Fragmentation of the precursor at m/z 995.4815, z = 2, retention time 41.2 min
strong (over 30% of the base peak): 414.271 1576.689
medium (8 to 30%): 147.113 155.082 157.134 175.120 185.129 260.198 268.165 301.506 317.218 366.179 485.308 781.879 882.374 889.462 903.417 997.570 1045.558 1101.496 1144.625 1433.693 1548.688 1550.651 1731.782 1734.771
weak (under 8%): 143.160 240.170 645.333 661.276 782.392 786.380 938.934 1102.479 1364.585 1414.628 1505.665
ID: IAAGDEC[+57.0215]EVRPFC[+57.0215]APGLK [99%]
Molecular formula: C85H136N24O27S2
Bonds covered: 14 of 17
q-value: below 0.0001
Fragment ions:
ion	m/z
y1	147.113
y2	260.198
y3	317.218
y4	414.271
y5	485.308
y6	645.333
y8	889.462
y9	1045.558
y10	1144.625
y12	1433.693
y13^2+	781.879
y15	1734.771
y16^2+	903.417
y17^2+	938.934
b2	185.129
b10	1101.496
b13	1505.665
b14	1576.689
a2	157.134
a14	1548.688
int. PG	155.082
int. PGL	268.165

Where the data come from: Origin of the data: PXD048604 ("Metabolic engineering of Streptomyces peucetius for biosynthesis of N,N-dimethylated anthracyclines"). This sample is of Streptomyces peucetius subsp. caesius origin. The peptides come from proteins digested with trypsin. The measurements used Q Exactive HF as the mass spectrometer and HCD for fragmentation.